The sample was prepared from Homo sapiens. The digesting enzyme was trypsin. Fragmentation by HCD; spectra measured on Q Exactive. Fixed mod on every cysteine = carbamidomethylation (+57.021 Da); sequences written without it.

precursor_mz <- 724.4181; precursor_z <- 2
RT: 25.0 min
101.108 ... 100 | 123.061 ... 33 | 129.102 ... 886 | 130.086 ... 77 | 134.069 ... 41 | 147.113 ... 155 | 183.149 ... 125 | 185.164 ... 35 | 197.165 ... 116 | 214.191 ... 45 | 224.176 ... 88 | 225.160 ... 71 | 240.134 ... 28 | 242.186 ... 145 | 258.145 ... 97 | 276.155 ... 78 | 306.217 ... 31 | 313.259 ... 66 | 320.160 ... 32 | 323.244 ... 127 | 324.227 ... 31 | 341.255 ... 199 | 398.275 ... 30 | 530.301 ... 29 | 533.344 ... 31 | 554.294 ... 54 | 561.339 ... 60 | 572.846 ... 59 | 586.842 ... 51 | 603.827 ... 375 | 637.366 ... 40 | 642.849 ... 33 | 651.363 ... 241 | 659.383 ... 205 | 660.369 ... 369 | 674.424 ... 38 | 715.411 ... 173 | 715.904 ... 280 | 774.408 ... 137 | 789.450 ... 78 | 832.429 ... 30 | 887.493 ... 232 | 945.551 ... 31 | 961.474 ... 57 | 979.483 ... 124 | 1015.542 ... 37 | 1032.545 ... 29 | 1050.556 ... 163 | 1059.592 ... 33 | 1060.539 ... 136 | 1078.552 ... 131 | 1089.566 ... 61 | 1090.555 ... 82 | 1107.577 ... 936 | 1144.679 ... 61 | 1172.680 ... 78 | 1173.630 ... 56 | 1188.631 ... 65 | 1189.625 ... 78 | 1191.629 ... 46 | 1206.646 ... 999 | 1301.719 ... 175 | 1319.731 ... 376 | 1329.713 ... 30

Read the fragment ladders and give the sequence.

Precursor m/z 724.4181, charge 2+, neutral mass 1446.822 Da.

y ladder as read from the C-terminus, with water plus a proton (19.018) as the base:
y1 147.113: +128.095 = K
y2 276.155: +129.042 = E
y? 659.383: +383.228 = a stretch that the mass alone does not identify
y? 774.408: +115.025 = D
y? 887.493: +113.085 = L/I
y? 1050.556: +163.063 = Y
y? 1107.577: +57.021 = G
y? 1206.646: +99.069 = V
y? 1319.731: +113.085 = L/I
End of the y ladder to MH+: 128.10 = K

b-ion ladder, read starting at the N-terminus, from a single proton (1.007):
b2 242.186: +241.179 = possibly K + L/I (order not shown)
b3 341.255: +99.069 = V
b4 398.275: +57.020 = G
b5 561.339: +163.064 = Y
b6 674.424: +113.085 = L/I
b7 789.450: +115.026 = D
b8 945.551: +156.101 = R
b9 1059.592: +114.041 = N
b10 1172.680: +113.088 = L/I
b11 1301.719: +129.039 = E
The gap from the last b ion to the whole peptide (MH+, less water) is 128.10, which corresponds to K

For the matched peptide, KLVGYLDRNLEK, the calculated mass is 1446.819 Da. These steps cannot tell L from I.

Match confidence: 99%
Explained peaks:
mz,ion
147.113,y1
276.155,y2
659.383,y5
774.408,y6
887.493,y7
1050.556,y8
1107.577,y9
554.294,y9^2+
1206.646,y10
603.827,y10^2+
1319.731,y11
660.369,y11^2+
242.186,b2
341.255,b3
398.275,b4
561.339,b5
674.424,b6
789.450,b7
945.551,b8
1059.592,b9
530.301,b9^2+
1172.680,b10
586.842,b10^2+
1301.719,b11
651.363,b11^2+
129.102,y1-H2O
130.086,y1-NH3
258.145,y2-H2O
1032.545,y8-H2O
1089.566,y9-H2O
1090.555,y9-NH3
1188.631,y10-H2O
1189.625,y10-NH3
224.176,b2-H2O
225.160,b2-NH3
323.244,b3-H2O
324.227,b3-NH3
642.849,b11-NH3^2+
101.108,a1
214.191,a2
313.259,a3
533.344,a5
1144.679,a10
715.411,prec-H2O^2+
715.904,prec-NH3^2+
320.160,int VGY